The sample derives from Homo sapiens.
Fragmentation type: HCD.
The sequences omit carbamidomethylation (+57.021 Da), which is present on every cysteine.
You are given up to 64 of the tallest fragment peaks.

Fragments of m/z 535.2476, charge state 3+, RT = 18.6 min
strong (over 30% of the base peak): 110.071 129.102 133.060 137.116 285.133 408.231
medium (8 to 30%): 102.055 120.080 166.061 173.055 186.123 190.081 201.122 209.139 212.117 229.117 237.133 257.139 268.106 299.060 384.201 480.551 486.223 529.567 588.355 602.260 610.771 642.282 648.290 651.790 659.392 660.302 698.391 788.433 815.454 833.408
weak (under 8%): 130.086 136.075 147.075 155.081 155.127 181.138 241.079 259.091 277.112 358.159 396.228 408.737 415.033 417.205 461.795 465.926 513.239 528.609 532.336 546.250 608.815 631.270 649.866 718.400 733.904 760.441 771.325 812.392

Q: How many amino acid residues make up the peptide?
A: It contains 15 residues.

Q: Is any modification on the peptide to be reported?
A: Nope.

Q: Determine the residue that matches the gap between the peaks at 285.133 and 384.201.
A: The difference is 99.068, which corresponds to valine (V), residue mass 99.068.

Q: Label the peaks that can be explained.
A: 102.06 [Imm-E], 110.07 [Imm-H], 120.08 [Imm-F], 133.06 [y1], 173.06 [y2-NH3], 186.12 [int GK], 190.08 [y2], 201.12 [int VE-CO], 209.14 [int HV-CO], 229.12 [int VE], 237.13 [int HV], 241.08 [int EE-H2O], 257.14 [a2], 259.09 [int EE], 277.11 [y3], 285.13 [b2], 358.16 [int VEE], 384.20 [b3], 417.21 [y9++], 486.22 [y14+++], 513.24 [b4], 529.57 [p-NH3+++], 546.25 [y11++], 602.26 [y12-NH3++], 610.77 [y12++], 631.27 [y7-NH3], 642.28 [b5], 648.29 [y7], 651.79 [y13-NH3++], 660.30 [y13++], 771.33 [b6], 833.41 [y9]

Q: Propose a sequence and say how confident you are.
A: FHVEEEGKGKDASGN 0.99